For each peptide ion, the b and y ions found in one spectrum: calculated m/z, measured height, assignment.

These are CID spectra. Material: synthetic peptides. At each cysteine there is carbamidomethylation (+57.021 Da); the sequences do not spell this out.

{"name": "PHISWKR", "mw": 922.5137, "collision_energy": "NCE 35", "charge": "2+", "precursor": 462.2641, "mz_values": [826.468,749.409,689.409,621.314,576.325,489.293,435.235,413.738,375.208,348.203,345.208,311.161,303.214,288.666,235.119,218.121,175.119], "intensity_values": [4,13,100,4,53,7,17,87,3,13,2,1,4,1,88,1,13], "assignment": ["y6","b6","y5","b5","y4","y3","b4","y6(2+)","b6(2+)","b3","y5(2+)","b5(2+)","y2","y4(2+)","b2","b4(2+)","y1"]}

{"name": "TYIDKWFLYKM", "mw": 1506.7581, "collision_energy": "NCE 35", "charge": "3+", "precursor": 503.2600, "mz_values": [1230.619,1067.556,954.472,887.448,807.404,703.862,701.369,679.861,622.331,621.324,615.813,565.789,554.301,534.282,508.275,493.229,477.740,444.228,441.217,404.205,378.202,351.188,278.153,277.654,265.118,221.112,150.058], "intensity_values": [1,1,1,1,1,7,2,2,100,2,1,9,7,1,1,1,3,1,6,1,1,2,1,1,16,1,1], "assignment": ["b9","b8","b7","y6","b6","y10(2+)","y5","b10(2+)","y9(2+)","b5","b9(2+)","y8(2+)","y4","b8(2+)","y7(2+)","b4","b7(2+)","y6(2+)","y3","b6(2+)","b3","y5(2+)","y2","y4(2+)","b2","y3(2+)","y1"]}

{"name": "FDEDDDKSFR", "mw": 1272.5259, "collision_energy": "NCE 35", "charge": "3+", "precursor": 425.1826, "mz_values": [952.353,882.395,865.321,767.368,737.226,652.341,622.199,563.736,550.214,537.314,506.223,441.701,433.164,409.219,392.145,384.188,326.674,322.187,269.161,263.103,205.113,175.119], "intensity_values": [1,1,1,1,1,1,13,69,1,2,100,12,1,14,8,12,63,2,6,18,1,3], "assignment": ["b8","y7","b7","y6","b6","y5","b5","y9(2+)","b9(2+)","y4","y8(2+)","y7(2+)","b7(2+)","y3","b3","y6(2+)","y5(2+)","y2","y4(2+)","b2","y3(2+)","y1"]}

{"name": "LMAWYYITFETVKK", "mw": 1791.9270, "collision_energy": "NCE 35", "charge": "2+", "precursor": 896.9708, "mz_values": [1679.850,1646.829,1548.810,1518.734,1477.773,1419.665,1318.618,1291.693,1189.575,1128.630,1042.507,965.567,941.459,852.483,840.429,828.375,774.909,751.435,739.390,665.312,646.350,604.366,564.819,502.248,483.287,475.324,374.276,316.169,275.208], "intensity_values": [1,1,13,1,15,1,3,79,2,100,3,51,7,64,22,18,89,26,41,11,5,10,1,9,1,13,2,9,3], "assignment": ["y13","b13","y12","b12","y11","b11","b10","y10","b9","y9","b8","y8","b7","y7","y13(2+)","b6","y12(2+)","y6","y11(2+)","b5","y10(2+)","y5","y9(2+)","b4","y8(2+)","y4","y3","b3","y2"]}

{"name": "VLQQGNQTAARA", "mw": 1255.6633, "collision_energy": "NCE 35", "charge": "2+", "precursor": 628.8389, "mz_values": [1044.518,1011.522,940.485,916.460,869.448,788.401,768.400,731.379,640.341,617.337,584.315,579.305,526.298,522.763,489.278,469.277,394.704,388.230,341.218,317.193,246.156,213.160], "intensity_values": [10,5,10,47,5,50,8,14,9,14,59,13,8,100,32,25,1,17,15,25,12,7], "assignment": ["y10","b10","b9","y9","b8","y8","b7","y7","b6","y6","b11(2+)","y11(2+)","b5","y10(2+)","y5","b4","y8(2+)","y4","b3","y3","y2","b2"]}

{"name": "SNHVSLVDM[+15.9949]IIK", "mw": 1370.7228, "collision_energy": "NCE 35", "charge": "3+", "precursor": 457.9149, "mz_values": [1112.541,999.456,934.528,852.421,847.496,737.394,734.412,642.853,638.326,635.343,613.316,585.831,556.774,525.242,520.316,517.302,500.232,467.768,438.210,426.714,424.252,373.281,369.201,367.709,339.141,319.666,318.175,263.124,260.197,219.608,202.082,187.144,170.074,147.113], "intensity_values": [3,1,1,1,2,6,32,1,38,100,66,2,30,10,6,1,5,1,7,6,11,3,43,59,1,12,9,2,7,1,1,1,1,12], "assignment": ["b10","b9","y8","b8","y7","b7","y6","y11(2+)","b6","y5","b11(2+)","y10(2+)","b10(2+)","b5","y4","y9(2+)","b9(2+)","y8(2+)","b4","b8(2+)","y7(2+)","y3","b7(2+)","y6(2+)","b3","b6(2+)","y5(2+)","b5(2+)","y2","b4(2+)","b2","y3(2+)","b3(2+)","y1"]}

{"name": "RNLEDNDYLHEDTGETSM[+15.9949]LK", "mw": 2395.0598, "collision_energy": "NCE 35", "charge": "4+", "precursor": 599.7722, "mz_values": [1399.624,1133.522,1126.493,1120.487,1068.942,1063.465,1020.438,995.425,951.909,901.385,884.888,882.424,857.375,836.864,827.867,808.353,781.376,770.353,757.829,750.659,747.327,742.348,724.355,712.964,709.312,700.315,688.822,671.618,635.794,634.942,632.280,628.604,628.305,595.312,567.265,563.750,558.245,552.247,539.238,513.278,510.723,505.555,499.229,494.264,467.213,459.550,441.715,429.191,424.199,407.232,391.192,384.235,371.678,362.681,298.160,271.151,260.197,257.143,247.636,204.120], "intensity_values": [1,1,1,1,1,1,5,1,4,78,6,1,28,78,18,100,6,31,68,19,6,11,16,9,5,5,16,6,23,36,4,28,28,10,19,8,12,71,35,38,19,8,9,49,2,1,7,37,2,16,9,22,6,11,30,3,14,6,2,1], "assignment": ["b11","b9","y10","y19(2+)","b18(2+)","y18(2+)","b8","b17(2+)","b16(2+)","b15(2+)","y15(2+)","y8","b7","b14(2+)","y14(2+)","b13(2+)","y7","y13(2+)","b12(2+)","b19(3+)","y19(3+)","b6","y6","b18(3+)","y18(3+)","b11(2+)","y12(2+)","y17(3+)","b10(2+)","b16(3+)","y11(2+)","y16(3+)","b5","y5","b9(2+)","y10(2+)","b14(3+)","y14(3+)","b13(3+)","b4","b8(2+)","b12(3+)","y9(2+)","y4","b11(3+)","y12(3+)","y8(2+)","b7(2+)","b10(3+)","y3","y7(2+)","b3","b6(2+)","y6(2+)","y5(2+)","b2","y2","b4(2+)","y4(2+)","y3(2+)"]}

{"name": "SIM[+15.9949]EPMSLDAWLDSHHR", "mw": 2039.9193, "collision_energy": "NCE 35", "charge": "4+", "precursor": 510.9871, "mz_values": [1091.475,1021.496,1020.438,977.451,950.459,920.909,905.411,865.382,847.391,792.327,782.870,764.380,734.344,705.295,668.823,651.296,625.307,614.275,574.254,568.765,565.263,536.269,522.249,511.252,477.201,475.733,449.237,446.218,417.207,382.694,379.513,348.159,341.170,326.152,317.491,312.178,268.638,255.465,225.122,201.123,179.428,175.119], "intensity_values": [1,1,1,1,1,1,1,1,1,9,3,2,1,8,65,2,18,100,10,40,3,2,13,1,5,19,1,15,10,6,4,2,1,1,1,1,2,1,1,14,1,1], "assignment": ["b10","y8","b9","y16(2+)","y7","y15(2+)","b8","b15(2+)","y14(2+)","b7","y13(2+)","y6","y12(2+)","b6","y11(2+)","y5","y10(2+)","y15(3+)","b5","y9(2+)","y14(3+)","y4","y13(3+)","y8(2+)","b4","y7(2+)","y3","y11(3+)","y10(3+)","y6(2+)","y9(3+)","b3","y8(3+)","y5(2+)","y7(3+)","y2","y4(2+)","y6(3+)","y3(2+)","b2","y4(3+)","y1"]}

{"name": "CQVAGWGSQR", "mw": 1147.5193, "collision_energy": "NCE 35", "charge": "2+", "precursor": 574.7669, "mz_values": [988.496,974.415,860.437,846.356,761.369,759.324,702.303,690.332,633.310,516.224,494.752,459.202,447.231,390.210,388.165,381.188,317.159,303.178,289.096,175.119], "intensity_values": [1,7,70,8,92,6,22,72,32,32,5,38,100,12,59,2,1,10,38,9], "assignment": ["y9","b9","y8","b8","y7","b7","b6","y6","y5","b5","y9(2+)","b4","y4","y3","b3","y7(2+)","y5(2+)","y2","b2","y1"]}

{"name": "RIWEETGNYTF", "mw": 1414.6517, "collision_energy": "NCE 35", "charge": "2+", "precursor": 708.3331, "mz_values": [1259.558,1250.580,1149.532,1146.474,986.469,960.395,872.426,831.352,815.405,714.357,702.309,625.794,601.262,585.314,575.270,544.240,493.738,456.272,430.197,408.206,270.192,267.134], "intensity_values": [1,6,32,2,14,3,3,4,10,9,1,100,4,8,29,2,1,6,4,1,2,14], "assignment": ["y10","b10","b9","y9","b8","y8","b7","y7","b6","b5","y6","b10(2+)","y5","b4","b9(2+)","y4","b8(2+)","b3","y3","b6(2+)","b2","y2"]}

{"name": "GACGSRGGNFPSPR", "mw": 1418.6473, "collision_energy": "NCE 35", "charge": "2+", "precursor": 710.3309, "mz_values": [1291.596,1245.543,1148.490,1131.565,1074.544,1061.458,987.512,964.405,831.411,817.337,774.389,717.368,703.294,681.820,646.302,646.273,623.275,603.325,589.251,574.749,566.286,531.233,494.260,456.257,433.150,416.209,409.172,387.698,359.204,352.151,346.118,289.096,272.172], "intensity_values": [17,10,56,20,1,4,2,96,100,30,25,5,9,3,48,48,10,37,35,4,19,6,5,78,4,2,3,2,8,5,2,7,19], "assignment": ["y12","b13","b12","y11","y10","b11","y9","b10","y8","b9","y7","y6","b8","y13(2+)","y12(2+)","b7","b13(2+)","y5","b6","b12(2+)","y11(2+)","b11(2+)","y9(2+)","y4","b5","y8(2+)","b9(2+)","y7(2+)","y3","b8(2+)","b4","b3","y2"]}

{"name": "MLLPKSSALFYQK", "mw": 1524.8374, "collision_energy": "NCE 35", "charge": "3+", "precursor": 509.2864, "mz_values": [1168.636,1088.617,943.488,941.549,856.456,828.465,769.424,757.428,698.387,697.906,690.373,670.396,641.364,626.344,585.303,584.822,583.364,544.812,536.295,472.248,471.278,455.269,438.235,414.736,385.216,358.216,349.697,293.155,292.185,275.171,245.132,147.113], "intensity_values": [1,1,1,2,1,4,1,2,40,40,18,1,100,1,42,30,1,2,2,3,8,2,6,2,1,11,4,3,1,1,16,1], "assignment": ["y10","b10","y8","b9","y7","b8","y6","b7","y5","y12(2+)","b12(2+)","b6","y11(2+)","b11(2+)","y4","y10(2+)","b5","b10(2+)","y9(2+)","y8(2+)","b9(2+)","b4","y3","b8(2+)","y6(2+)","b3","y5(2+)","y4(2+)","b5(2+)","y2","b2","y1"]}

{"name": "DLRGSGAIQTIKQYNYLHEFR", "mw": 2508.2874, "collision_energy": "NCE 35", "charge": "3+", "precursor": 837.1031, "mz_values": [1924.008,1922.013,1808.929,1645.866,1611.828,1531.823,1510.780,1397.696,1368.759,1269.601,1240.701,1197.637,1168.095,1141.542,1112.606,1094.561,1063.045,1034.534,1030.040,999.522,991.018,978.479,962.507,961.510,898.474,870.447,864.436,823.436,806.418,770.416,766.415,755.894,701.373,699.352,684.883,657.331,635.304,620.854,588.289,586.294,571.275,529.273,500.265,489.743,451.230,449.741,442.241,385.219,351.190,329.169,322.187,294.648,293.651,265.140], "intensity_values": [1,1,1,1,3,1,2,40,2,100,32,2,26,97,93,97,35,2,49,44,7,57,9,18,37,12,40,18,50,61,26,25,46,52,48,26,17,5,61,5,8,2,15,2,20,5,3,7,1,3,41,1,1,1], "assignment": ["y15","b17","b16","b15","y12","b14","y11","y10","b13","y9","b12","y20(2+)","b20(2+)","y8","b11","b19(2+)","y18(2+)","y17(2+)","b18(2+)","b10","y16(2+)","y7","y15(2+)","b17(2+)","b9","y13(2+)","y6","b15(2+)","y12(2+)","b8","b14(2+)","y11(2+)","y5","y10(2+)","b13(2+)","b7","y9(2+)","b12(2+)","y4","b6","y8(2+)","b5","b10(2+)","y7(2+)","y3","b9(2+)","b4","b3","y5(2+)","b7(2+)","y2","y4(2+)","b6(2+)","b5(2+)"]}